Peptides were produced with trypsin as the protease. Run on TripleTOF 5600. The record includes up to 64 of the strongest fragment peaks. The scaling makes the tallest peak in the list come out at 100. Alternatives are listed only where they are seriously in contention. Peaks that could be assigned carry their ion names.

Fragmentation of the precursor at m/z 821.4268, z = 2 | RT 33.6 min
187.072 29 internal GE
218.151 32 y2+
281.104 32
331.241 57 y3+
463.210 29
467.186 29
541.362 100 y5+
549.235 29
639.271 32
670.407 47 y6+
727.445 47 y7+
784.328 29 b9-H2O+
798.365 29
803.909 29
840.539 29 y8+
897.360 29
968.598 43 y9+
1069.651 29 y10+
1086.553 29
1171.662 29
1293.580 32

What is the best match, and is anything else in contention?
1. GGGNGETTQLGEPLLAK (confidence 99%)

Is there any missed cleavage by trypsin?
No.

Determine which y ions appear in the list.
y2, y3, y5, y6, y7, y8, y9 and y10.